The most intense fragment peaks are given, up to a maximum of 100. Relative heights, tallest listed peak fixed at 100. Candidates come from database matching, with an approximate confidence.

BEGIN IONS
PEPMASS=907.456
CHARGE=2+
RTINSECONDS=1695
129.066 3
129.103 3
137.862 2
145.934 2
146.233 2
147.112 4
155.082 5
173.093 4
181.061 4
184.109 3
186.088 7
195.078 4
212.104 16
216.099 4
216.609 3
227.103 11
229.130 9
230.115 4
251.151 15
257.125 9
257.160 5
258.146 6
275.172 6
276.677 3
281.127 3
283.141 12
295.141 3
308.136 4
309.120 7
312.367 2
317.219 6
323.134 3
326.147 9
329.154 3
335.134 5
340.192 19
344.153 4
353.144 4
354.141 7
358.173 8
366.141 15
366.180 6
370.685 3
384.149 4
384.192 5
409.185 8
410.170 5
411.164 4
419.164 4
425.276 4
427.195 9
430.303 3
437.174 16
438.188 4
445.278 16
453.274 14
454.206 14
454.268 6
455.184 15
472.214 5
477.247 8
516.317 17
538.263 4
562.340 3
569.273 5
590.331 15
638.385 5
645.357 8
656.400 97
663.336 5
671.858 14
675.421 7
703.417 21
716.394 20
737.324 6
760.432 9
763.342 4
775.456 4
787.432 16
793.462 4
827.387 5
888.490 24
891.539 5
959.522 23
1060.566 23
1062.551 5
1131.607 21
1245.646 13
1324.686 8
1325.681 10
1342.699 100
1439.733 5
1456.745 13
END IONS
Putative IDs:
1. GAGATNPNATATAAEAGLQK - 0.99
Share of listed intensity explained: 56%
Bonds covered: 17 of 19
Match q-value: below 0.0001
From protein: Anaphase-promoting complex subunit 4 WD40 domain-containing protein (FUG_LOCUS187945, A0A2H3G3A5)
Residues: 442-461
Species: Gibberella zeae
Measured neutral mass: 1812.897 Da
Residues whose order the peaks leave open: G1-A2, G17-L18
Ions assigned:
129.066: b2
129.103: y1-H2O
147.112: y1
155.082: int AT-H2O
173.093: int AT
184.109: int NP-CO
186.088: b3
212.104: int NP
216.099: int TN
229.130: a4
230.115: int GAT
257.125: b4
257.160: y2-H2O
258.146: y2-NH3
275.172: y2
283.141: int PNA
326.147: int NPN
358.173: b5
384.192: int ATNP
427.195: int TNPN
445.278: y4
454.206: b6-H2O
455.184: b6-NH3
472.214: b6
516.317: y5
569.273: b7
645.357: y6
663.336: y14-NH3 2+
671.858: y14 2+
716.394: y7
737.324: b9-NH3
787.432: y8
888.490: y9
959.522: y10
1060.566: y11
1131.607: y12
1245.646: y13
1324.686: y14-H2O
1325.681: y14-NH3
1342.699: y14
1439.733: y15-NH3
1456.745: y15

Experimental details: Material from Fusarium graminearum was analysed. Sample conditions: extract: stress granule-enriched fraction. Protease for the digest: trypsin. Acquisition was done on Q Exactive.